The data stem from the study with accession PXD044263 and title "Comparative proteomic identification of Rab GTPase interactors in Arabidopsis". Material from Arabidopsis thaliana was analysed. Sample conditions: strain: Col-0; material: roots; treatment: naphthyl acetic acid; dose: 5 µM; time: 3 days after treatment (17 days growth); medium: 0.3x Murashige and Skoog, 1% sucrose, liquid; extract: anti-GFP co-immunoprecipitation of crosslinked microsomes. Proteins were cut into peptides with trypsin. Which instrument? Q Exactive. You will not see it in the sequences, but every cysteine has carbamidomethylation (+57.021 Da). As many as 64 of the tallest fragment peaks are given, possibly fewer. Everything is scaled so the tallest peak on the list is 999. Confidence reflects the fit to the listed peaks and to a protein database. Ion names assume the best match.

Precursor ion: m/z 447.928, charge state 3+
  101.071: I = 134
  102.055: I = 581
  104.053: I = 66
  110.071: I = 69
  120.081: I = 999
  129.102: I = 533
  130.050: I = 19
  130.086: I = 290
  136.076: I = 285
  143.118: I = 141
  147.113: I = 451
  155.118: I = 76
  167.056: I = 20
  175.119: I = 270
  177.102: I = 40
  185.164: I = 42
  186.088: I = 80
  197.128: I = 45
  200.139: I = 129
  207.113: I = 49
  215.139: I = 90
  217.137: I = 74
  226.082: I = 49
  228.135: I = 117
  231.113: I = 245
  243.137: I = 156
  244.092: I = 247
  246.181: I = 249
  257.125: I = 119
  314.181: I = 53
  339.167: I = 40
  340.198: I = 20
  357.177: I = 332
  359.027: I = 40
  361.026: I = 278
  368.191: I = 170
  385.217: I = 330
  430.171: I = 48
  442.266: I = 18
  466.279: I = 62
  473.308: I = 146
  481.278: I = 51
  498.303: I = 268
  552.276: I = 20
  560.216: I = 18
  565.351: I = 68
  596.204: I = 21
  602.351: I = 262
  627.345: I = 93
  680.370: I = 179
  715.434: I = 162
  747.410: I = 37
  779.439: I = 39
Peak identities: 147.113 y1, 246.181 y2, 473.308 y4, 602.351 y5, 715.434 y6, 314.181 b3, 385.217 b4, 498.303 b5, 627.345 b6, 129.102 y1-H2O, 130.086 y1-NH3, 368.191 b4-NH3, 481.278 b5-NH3, 257.125 internal NAA, 339.167 internal LEN-H2O, 357.177 internal LEN, 102.055 imm. E
Potential peptides: {"KNAALELENIVK": "almost certain"}
Modifications: none; Molecular formula: C59H104N16O19; Monoisotopic mass: 1340.7664 Da; Matched intensity: 49%; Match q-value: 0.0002; Neutral mass: 1340.762 Da